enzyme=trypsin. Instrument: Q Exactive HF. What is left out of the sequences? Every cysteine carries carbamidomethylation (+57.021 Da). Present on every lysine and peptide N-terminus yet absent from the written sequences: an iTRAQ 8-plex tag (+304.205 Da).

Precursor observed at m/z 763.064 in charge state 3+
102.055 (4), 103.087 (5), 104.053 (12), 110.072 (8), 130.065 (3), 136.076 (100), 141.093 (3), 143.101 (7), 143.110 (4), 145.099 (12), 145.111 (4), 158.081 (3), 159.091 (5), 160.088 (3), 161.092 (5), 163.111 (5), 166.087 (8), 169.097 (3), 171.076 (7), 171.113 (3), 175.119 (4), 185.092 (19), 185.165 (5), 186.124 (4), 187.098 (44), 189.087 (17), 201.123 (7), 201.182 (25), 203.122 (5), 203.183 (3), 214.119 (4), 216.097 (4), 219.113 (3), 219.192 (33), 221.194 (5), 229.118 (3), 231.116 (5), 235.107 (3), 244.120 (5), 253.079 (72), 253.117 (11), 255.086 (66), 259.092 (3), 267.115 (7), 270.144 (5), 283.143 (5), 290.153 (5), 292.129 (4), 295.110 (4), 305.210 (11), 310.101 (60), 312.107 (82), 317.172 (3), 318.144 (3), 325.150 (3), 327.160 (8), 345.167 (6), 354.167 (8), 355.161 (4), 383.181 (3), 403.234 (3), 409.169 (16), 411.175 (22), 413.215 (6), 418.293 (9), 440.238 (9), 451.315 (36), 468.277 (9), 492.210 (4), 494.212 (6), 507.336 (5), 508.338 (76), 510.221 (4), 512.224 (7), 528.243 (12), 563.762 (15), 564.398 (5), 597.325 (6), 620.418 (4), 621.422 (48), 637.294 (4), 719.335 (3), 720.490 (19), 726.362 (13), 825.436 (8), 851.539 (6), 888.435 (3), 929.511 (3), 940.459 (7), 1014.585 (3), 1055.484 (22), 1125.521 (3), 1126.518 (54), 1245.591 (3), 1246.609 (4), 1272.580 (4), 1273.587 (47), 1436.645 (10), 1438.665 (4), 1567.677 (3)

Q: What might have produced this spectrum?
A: YEEVDDAFYMVIGK (firm)

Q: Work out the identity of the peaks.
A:
* 136.076 = Y immonium
* 508.338 = y2
* 1126.518 = b7
* 621.422 = y3
* 1273.587 = b8
* 451.315 = y1
* 1055.484 = b6
* 720.490 = y4
* 726.362 = b3
* 104.053 = M immonium
* 305.210 = cleaved tag
* 1436.645 = b9
* 468.277 = b1
* 825.436 = b4
* 940.459 = b5
* 851.539 = y5
* 597.325 = b2
* 102.055 = E immonium
* 1245.591 = a8
* 1567.677 = b10
* 1014.585 = y6

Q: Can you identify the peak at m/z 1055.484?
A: Peak at m/z 1055.484, assigned b6: the first 6 residues (YEEVDD), charge 1+.

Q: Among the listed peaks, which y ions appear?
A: y1, y2, y3, y4, y5 and y6.